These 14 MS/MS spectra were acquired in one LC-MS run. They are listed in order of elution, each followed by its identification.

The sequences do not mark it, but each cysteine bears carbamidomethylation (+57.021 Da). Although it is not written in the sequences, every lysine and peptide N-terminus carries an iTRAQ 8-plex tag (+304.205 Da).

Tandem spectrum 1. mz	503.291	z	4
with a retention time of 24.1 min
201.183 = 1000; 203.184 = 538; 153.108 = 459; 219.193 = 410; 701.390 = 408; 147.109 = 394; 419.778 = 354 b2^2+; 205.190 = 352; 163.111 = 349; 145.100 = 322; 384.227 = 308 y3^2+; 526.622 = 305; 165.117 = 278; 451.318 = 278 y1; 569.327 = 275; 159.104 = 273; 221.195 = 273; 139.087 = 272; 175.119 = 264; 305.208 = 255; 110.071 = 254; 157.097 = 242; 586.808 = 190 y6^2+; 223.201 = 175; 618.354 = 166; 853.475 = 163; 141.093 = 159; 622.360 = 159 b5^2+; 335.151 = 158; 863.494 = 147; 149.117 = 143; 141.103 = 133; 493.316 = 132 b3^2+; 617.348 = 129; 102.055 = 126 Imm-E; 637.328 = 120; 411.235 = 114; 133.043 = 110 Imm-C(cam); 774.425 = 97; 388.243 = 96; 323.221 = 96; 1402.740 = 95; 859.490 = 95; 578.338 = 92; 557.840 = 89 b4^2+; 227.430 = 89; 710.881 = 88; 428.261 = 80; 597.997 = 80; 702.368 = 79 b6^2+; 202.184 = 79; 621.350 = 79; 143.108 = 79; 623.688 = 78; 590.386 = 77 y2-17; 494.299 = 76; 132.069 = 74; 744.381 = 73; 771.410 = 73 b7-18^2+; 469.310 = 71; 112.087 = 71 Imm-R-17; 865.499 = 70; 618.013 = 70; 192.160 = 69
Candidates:
#1 TKFEECRK	fairly confident, 90%
Modifications: only the fixed ones
Chemical formula: C67[13C]21H148N23[15N]3O24S
Backbone bonds with an ion: 6 of 7
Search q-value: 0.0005
Taxon: Capra hircus
Order not fixed by the main ion series: T1-K2

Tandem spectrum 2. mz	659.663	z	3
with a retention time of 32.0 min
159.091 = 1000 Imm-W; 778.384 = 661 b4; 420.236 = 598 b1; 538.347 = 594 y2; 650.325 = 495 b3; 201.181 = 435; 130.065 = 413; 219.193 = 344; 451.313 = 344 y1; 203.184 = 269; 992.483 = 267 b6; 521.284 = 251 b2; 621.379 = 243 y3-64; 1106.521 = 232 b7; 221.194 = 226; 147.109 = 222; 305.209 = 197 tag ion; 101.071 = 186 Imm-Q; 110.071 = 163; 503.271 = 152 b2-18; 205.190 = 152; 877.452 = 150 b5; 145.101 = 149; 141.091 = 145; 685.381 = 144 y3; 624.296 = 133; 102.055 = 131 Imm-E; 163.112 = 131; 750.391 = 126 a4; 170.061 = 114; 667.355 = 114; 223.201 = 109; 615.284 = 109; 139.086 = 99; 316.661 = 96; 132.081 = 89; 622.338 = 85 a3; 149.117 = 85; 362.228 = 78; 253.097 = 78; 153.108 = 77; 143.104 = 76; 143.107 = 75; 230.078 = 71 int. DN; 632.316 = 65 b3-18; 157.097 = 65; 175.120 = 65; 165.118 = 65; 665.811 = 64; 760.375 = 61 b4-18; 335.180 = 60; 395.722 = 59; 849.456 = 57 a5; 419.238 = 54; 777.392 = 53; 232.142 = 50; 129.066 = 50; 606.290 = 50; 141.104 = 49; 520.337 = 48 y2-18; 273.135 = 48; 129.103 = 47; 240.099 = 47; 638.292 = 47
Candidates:
#1 DTEQVDNWM[+15.9949]SK	confident, 99%
Modifications: oxidation on M9
Chemical formula: C70[13C]14H133N21[15N]2O29S
Backbone bonds with an ion: 10 of 10
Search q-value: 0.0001
Order not fixed by the main ion series: none

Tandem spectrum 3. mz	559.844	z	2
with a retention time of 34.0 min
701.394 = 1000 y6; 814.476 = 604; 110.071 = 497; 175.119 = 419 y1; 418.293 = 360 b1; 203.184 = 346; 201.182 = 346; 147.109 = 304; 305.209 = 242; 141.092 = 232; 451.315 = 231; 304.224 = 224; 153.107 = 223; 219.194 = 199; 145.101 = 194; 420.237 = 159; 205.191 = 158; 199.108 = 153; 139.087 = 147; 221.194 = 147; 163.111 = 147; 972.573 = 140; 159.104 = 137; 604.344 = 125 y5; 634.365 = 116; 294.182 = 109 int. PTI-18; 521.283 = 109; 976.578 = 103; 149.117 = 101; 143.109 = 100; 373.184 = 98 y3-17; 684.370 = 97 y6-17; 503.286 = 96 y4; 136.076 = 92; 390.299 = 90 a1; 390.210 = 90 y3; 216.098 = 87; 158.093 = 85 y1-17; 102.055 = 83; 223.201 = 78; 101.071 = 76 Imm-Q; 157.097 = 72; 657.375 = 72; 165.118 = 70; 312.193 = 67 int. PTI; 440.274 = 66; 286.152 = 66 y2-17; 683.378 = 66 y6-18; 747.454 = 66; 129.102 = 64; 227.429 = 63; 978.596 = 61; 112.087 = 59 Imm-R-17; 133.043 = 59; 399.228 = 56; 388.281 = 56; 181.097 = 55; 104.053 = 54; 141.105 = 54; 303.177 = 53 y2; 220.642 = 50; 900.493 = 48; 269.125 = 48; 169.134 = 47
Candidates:
#1 LPTISQR	confident, 99%
Modifications: only the fixed ones
Chemical formula: C42[13C]7H87N14[15N]O14
Backbone bonds with an ion: 6 of 6
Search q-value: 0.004
Order not fixed by the main ion series: none

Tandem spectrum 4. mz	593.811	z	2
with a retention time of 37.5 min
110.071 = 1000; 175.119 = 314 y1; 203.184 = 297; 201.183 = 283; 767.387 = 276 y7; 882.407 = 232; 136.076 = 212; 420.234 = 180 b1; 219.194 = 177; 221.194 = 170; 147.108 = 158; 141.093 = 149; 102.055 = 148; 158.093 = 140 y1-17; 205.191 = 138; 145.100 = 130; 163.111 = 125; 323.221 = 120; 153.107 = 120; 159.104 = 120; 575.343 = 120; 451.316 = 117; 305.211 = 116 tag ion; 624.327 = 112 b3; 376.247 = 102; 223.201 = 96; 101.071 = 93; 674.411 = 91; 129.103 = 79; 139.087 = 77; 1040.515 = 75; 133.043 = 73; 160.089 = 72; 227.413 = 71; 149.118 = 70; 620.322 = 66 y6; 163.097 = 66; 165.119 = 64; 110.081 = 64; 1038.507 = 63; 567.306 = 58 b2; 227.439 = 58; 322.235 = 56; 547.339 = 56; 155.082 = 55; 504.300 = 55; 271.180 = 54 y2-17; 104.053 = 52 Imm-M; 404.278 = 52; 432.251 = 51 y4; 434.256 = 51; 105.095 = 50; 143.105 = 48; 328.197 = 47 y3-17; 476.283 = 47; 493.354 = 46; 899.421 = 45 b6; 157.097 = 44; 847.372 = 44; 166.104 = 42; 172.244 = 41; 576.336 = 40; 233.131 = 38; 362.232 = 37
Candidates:
#1 DFGMSGLR	confident, 98%
Modifications: only the fixed ones
Chemical formula: C44[13C]7H83N14[15N]O15S
Backbone bonds with an ion: 6 of 7
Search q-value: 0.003
Order not fixed by the main ion series: S5-G6

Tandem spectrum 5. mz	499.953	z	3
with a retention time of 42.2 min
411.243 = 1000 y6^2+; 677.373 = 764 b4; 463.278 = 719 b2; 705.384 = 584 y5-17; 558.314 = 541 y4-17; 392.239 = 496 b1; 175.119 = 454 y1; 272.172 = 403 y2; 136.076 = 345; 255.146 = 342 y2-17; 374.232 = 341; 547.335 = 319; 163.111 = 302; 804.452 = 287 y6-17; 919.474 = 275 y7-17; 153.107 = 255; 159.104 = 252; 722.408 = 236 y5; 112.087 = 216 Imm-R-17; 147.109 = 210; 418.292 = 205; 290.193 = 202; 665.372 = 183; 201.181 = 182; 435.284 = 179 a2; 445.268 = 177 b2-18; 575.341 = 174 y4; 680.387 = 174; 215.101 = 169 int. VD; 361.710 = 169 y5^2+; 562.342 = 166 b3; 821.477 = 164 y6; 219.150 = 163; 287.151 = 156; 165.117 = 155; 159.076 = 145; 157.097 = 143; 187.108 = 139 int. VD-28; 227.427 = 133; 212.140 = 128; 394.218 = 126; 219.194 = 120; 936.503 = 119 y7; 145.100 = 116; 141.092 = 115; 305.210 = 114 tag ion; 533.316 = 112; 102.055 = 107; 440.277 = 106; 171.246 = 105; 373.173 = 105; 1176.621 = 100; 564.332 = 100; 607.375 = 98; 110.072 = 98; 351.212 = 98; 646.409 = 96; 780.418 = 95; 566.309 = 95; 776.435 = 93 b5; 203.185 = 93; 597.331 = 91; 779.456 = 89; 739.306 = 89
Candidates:
#1 SAVDVFFRPR	confident, 99%
Modifications: only the fixed ones
Chemical formula: C62[13C]7H108N19[15N]O17
Backbone bonds with an ion: 8 of 9
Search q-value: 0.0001
Taxon: Capra hircus
Order not fixed by the main ion series: F7-R8

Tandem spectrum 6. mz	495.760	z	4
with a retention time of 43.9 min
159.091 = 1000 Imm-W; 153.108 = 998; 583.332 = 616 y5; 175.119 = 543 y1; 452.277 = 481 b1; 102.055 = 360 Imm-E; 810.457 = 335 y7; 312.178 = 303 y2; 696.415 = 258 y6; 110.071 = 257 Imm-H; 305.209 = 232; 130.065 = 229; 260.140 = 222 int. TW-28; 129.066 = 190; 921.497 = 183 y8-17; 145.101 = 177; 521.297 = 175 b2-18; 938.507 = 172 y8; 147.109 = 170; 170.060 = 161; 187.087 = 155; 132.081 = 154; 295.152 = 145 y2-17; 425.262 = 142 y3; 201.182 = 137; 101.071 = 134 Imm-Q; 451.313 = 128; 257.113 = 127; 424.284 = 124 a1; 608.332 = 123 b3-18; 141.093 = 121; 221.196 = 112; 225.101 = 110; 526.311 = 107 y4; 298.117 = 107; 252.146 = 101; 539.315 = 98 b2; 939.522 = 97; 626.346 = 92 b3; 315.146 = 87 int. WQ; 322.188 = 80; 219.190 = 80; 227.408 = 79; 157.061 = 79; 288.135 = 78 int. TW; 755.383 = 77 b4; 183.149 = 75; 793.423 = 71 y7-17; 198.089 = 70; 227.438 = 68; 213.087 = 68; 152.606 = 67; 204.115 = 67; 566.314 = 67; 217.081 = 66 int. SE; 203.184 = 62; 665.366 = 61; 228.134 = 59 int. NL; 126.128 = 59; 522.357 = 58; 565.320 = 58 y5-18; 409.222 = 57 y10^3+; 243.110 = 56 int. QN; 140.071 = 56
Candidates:
#1 FSSETWQNLGTLHR	confident, 99%
Modifications: only the fixed ones
Chemical formula: C81[13C]7H134N25[15N]O26
Backbone bonds with an ion: 12 of 13
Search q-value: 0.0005
Taxon: Capra hircus
Order not fixed by the main ion series: T5-W6

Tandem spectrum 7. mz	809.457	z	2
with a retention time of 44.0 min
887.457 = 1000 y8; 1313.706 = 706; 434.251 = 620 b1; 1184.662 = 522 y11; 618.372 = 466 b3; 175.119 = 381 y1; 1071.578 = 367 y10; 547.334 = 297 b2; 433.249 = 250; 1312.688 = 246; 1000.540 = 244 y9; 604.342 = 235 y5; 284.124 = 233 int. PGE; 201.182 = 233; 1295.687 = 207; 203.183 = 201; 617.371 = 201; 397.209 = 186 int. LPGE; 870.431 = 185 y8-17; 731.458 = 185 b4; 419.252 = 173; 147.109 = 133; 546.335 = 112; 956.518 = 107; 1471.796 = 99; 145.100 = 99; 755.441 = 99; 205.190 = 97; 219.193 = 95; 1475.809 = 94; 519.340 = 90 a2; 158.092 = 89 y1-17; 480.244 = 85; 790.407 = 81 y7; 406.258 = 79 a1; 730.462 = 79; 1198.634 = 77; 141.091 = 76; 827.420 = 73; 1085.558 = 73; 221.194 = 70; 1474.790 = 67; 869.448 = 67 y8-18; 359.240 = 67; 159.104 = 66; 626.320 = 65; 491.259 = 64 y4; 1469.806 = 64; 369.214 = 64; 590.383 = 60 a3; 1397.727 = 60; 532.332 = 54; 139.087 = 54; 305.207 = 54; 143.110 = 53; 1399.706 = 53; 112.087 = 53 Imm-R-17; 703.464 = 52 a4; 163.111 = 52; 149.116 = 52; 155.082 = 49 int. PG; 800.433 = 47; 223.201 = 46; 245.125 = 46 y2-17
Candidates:
#1 ELALPGELTQSR	confident, 99%
Modifications: only the fixed ones
Chemical formula: C63[13C]7H120N19[15N]O23
Backbone bonds with an ion: 8 of 11
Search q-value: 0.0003
Order not fixed by the main ion series: G6-E7, T9-S11

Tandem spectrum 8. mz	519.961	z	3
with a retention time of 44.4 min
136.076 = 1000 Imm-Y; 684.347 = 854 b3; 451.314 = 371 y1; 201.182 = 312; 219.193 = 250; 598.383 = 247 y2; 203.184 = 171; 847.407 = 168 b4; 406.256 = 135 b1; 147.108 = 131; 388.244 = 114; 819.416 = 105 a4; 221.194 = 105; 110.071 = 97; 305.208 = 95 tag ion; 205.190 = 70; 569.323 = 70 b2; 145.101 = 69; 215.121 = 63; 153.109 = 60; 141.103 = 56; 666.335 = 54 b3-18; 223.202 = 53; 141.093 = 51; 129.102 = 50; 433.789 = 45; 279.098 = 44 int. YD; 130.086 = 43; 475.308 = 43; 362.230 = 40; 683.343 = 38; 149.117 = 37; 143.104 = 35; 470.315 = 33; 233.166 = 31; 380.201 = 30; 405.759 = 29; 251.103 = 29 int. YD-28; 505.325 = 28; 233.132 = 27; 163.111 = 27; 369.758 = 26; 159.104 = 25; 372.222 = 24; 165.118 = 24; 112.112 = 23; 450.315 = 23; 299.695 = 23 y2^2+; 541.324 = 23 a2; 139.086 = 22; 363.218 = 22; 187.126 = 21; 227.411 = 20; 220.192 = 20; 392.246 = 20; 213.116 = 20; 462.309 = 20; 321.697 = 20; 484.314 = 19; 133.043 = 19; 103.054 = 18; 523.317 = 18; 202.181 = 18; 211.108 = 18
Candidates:
#1 TYDYLFK	confident, 98%
Modifications: only the fixed ones
Chemical formula: C61[13C]14H112N14[15N]2O19
Backbone bonds with an ion: 6 of 6
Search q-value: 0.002
Order not fixed by the main ion series: none

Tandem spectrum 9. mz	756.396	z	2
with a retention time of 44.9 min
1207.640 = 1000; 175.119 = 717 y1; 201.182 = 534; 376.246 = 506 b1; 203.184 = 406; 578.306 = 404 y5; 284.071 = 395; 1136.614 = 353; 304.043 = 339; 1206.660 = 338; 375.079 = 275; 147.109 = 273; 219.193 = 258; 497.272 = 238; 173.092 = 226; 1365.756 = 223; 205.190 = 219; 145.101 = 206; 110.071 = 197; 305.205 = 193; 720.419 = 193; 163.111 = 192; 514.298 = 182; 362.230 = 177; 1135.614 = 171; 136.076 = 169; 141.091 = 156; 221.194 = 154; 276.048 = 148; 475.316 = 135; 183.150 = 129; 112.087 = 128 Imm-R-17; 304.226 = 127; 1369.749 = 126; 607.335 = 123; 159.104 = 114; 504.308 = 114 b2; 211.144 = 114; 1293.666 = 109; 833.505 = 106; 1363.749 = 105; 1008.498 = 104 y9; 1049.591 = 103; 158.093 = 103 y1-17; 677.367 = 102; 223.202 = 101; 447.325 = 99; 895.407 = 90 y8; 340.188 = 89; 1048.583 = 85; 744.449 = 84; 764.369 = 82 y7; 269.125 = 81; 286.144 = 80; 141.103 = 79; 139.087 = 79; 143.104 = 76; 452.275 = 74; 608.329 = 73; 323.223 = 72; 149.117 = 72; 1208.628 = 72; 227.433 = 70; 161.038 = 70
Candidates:
#1 AQLMADFQAGR	confident, 99%
Modifications: only the fixed ones
Chemical formula: C58[13C]7H106N19[15N]O19S
Backbone bonds with an ion: 6 of 10
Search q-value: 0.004
Order not fixed by the main ion series: A5-D6, F7-G10
Probably mixed in: ASSGLLYPLER (2+), giving y4 514.298, b4 607.335, b5 720.419, b6 833.505

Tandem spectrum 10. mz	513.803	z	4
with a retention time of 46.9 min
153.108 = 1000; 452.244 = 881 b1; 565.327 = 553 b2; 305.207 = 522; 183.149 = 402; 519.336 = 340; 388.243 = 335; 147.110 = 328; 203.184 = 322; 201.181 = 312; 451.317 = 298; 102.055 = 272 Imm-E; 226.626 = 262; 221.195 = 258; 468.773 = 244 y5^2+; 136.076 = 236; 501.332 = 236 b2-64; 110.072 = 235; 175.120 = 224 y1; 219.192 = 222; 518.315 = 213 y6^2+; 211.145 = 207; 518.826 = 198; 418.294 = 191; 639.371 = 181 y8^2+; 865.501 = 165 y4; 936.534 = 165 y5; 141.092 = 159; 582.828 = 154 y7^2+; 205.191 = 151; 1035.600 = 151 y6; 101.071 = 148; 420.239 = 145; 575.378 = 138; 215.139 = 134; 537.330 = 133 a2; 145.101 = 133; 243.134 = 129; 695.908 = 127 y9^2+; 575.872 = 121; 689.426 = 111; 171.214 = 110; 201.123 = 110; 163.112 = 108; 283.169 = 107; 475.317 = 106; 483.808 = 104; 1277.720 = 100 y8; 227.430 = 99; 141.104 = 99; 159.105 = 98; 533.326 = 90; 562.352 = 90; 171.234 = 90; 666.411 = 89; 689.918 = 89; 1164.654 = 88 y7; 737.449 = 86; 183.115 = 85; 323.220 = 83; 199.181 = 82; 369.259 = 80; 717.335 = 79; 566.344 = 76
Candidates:
#1 M[+15.9949]LPLLEVAEKER	confident, 99%
Modifications: oxidation on M1
Chemical formula: C77[13C]14H158N22[15N]2O26S
Backbone bonds with an ion: 9 of 11
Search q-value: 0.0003
Order not fixed by the main ion series: E9-E11

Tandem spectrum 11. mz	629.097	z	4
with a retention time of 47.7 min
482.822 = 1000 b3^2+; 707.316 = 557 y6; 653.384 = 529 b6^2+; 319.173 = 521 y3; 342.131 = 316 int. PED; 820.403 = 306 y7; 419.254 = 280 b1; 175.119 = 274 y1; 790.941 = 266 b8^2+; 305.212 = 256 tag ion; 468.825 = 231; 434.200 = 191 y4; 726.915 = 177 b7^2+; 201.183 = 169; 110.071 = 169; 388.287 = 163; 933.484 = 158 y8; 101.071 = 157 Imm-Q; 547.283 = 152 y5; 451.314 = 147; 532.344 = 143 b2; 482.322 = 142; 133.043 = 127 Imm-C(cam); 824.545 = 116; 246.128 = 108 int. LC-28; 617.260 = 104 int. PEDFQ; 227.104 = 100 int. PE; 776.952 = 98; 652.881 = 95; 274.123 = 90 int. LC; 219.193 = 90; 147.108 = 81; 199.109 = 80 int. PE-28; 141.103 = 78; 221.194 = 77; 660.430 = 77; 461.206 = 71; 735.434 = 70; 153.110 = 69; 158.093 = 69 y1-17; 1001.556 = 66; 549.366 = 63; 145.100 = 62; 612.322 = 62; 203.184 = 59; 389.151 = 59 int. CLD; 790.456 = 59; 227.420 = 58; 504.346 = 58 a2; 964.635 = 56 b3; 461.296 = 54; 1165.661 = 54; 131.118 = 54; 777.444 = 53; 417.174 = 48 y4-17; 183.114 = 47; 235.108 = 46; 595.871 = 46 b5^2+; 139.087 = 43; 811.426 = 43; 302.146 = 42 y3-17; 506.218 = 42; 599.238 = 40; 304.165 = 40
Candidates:
#1 NLKPEDFQLLCLDGSR	confident, 99%
Modifications: only the fixed ones
Chemical formula: C96[13C]14H181N29[15N]2O33S
Backbone bonds with an ion: 13 of 15
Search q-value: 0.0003
Order not fixed by the main ion series: P4-E5, G14-S15

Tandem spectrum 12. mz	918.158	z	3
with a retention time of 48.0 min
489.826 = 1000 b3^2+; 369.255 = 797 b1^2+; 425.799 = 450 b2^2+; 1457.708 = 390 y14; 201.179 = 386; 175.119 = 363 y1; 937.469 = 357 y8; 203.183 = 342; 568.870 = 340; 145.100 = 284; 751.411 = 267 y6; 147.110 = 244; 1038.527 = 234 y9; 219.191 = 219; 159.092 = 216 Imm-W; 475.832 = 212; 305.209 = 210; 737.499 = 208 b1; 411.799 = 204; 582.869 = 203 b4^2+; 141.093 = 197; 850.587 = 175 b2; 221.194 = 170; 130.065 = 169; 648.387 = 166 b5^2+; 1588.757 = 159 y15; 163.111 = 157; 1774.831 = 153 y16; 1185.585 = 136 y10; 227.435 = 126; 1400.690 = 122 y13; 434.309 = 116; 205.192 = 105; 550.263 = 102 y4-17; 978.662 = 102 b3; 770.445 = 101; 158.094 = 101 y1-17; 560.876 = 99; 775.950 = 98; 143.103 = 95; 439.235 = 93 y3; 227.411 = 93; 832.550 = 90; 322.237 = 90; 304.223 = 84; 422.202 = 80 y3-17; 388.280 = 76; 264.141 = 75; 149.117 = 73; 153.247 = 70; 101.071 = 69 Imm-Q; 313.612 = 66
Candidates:
#1 KLQWMGGGTFTGEALQYTR	confident, 99%
Modifications: only the fixed ones
Chemical formula: C110[13C]14H194N32[15N]2O34S
Backbone bonds with an ion: 12 of 18
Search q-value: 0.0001
Order not fixed by the main ion series: G7-T9, G12-E13, A14-Q16, Y17-T18

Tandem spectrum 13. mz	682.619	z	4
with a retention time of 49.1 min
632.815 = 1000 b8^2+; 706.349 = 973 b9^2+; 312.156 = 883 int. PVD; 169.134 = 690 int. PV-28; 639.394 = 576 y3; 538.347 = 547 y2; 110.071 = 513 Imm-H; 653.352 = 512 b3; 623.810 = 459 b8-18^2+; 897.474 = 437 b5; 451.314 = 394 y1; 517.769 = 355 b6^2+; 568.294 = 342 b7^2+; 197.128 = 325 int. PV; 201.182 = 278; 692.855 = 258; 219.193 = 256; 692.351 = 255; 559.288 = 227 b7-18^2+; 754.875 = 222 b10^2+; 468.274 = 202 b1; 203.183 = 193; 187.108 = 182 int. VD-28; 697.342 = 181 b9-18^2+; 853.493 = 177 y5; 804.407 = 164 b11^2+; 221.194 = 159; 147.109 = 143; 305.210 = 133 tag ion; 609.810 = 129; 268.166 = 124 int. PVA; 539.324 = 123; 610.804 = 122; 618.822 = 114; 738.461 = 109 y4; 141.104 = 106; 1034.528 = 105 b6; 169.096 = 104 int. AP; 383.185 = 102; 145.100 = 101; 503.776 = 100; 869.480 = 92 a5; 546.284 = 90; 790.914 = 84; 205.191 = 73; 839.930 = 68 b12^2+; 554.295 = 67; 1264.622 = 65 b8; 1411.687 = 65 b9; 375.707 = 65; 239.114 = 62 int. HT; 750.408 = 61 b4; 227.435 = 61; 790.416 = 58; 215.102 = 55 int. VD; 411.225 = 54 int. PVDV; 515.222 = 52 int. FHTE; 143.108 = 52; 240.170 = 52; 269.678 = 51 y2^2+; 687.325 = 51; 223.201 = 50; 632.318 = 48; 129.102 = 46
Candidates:
#1 YANPFHTEFPVAPVDVTSK	confident, 99%
Modifications: only the fixed ones
Chemical formula: C113[13C]14H191N29[15N]2O35
Backbone bonds with an ion: 16 of 18
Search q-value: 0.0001
Order not fixed by the main ion series: A2-N3, P13-V14

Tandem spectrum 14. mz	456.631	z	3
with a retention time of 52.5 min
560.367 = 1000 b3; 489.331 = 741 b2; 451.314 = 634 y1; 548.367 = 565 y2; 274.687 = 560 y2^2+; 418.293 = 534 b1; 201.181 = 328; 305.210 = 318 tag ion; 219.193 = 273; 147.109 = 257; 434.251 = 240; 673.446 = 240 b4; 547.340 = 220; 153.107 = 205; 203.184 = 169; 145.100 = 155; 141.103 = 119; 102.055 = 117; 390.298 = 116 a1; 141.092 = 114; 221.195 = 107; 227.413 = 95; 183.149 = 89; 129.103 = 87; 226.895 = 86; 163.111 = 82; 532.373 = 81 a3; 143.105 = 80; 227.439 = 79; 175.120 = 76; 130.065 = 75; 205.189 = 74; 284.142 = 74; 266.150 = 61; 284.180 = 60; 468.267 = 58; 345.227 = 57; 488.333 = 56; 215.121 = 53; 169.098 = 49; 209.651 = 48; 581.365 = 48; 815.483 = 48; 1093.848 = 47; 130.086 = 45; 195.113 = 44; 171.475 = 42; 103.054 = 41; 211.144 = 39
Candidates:
#1 IAALFPK	confident, 98%
Modifications: only the fixed ones
Chemical formula: C52[13C]14H110N14[15N]2O14
Backbone bonds with an ion: 6 of 6
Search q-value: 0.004
Order not fixed by the main ion series: none

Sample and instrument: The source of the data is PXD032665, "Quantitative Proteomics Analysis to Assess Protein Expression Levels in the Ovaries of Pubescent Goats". Taxon: Capra hircus. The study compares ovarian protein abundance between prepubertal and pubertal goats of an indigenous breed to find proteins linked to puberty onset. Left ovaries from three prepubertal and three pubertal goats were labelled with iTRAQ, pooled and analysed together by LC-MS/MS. Sample conditions: strain: Anhui white goat; material: ovary; itraq mix: prepubertal and pubertal ovaries. Protease for the digest: trypsin. The mass spectrometer was Q Exactive HF.